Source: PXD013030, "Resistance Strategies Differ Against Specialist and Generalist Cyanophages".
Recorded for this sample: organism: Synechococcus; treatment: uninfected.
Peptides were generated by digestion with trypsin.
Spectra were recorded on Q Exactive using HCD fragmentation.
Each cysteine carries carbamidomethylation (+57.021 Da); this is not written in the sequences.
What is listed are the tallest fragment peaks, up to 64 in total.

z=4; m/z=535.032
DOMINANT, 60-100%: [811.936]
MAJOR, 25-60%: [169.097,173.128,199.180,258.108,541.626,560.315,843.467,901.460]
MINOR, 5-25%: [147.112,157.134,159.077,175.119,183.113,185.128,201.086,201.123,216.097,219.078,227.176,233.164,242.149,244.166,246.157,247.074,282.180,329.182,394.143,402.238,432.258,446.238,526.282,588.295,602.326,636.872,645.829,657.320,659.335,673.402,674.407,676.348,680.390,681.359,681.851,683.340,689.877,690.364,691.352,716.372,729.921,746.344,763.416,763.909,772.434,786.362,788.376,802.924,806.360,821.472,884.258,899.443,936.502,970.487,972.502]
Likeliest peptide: SAGAEVPFIRPSELSGHSAPK
Chance of being right: 90%
Mods: none; Theoretical neutral mass: 2136.0964 Da; Precursor neutral mass: 2136.099 Da
Identified fragments:
  147.11 y1
  159.08 b2
  216.10 b3
  244.17 y2
  258.11 GAE internal
  402.24 y4
  541.63 y15³⁺
  681.36 y13-NH3²⁺
  683.34 y7
  689.88 y13²⁺
  763.42 y14²⁺
  802.92 y15-H2O²⁺
  811.94 y15²⁺
Further peaks fit a co-eluting peptide: MDFIGAASVR, charge 2, m/z 533.77; its peaks: y1 175.12, b2 247.07, b3 394.14, y4 432.26, y6 560.32, y7 673.40